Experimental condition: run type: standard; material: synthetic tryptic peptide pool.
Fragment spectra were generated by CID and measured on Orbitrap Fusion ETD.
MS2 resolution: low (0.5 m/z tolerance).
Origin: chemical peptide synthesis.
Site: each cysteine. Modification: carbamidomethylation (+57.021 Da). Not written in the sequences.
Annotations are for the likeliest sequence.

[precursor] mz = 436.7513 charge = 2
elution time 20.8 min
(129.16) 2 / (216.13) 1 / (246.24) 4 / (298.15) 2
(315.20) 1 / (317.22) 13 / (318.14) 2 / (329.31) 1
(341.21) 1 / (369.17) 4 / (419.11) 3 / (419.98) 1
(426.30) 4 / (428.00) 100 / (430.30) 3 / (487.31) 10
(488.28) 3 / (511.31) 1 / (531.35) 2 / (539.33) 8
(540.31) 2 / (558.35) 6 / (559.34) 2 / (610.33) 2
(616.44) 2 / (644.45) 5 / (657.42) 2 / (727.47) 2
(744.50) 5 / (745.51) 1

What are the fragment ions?
- b2, 216.13
- y2, 246.24
- b3-NH3, 298.15
- b3, 315.20
- y3, 317.22
- b4-NH3, 369.17
- b5-NH3, 426.30
- precursor-H2O²⁺, 428.00
- y4, 430.30
- y5, 487.31
- y5 iso1, 488.28
- b6-NH3, 539.33
- y6, 558.35
- y6 iso1, 559.34
- b7-NH3, 610.33
- y8, 744.50
- y8 iso1, 745.51

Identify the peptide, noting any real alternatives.
QSVAGLAAR
Probability: 0.99
Competing matches: none found

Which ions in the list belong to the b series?
b2 and b3.

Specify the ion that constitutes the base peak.
m/z 428.00: precursor-H2O²⁺, the whole peptide after loss of water.

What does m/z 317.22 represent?
m/z 317.22 is identified as y3, representing the last 3 residues (AAR), charge 1+.

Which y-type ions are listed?
y2, y3, y4, y5, y6 and y8.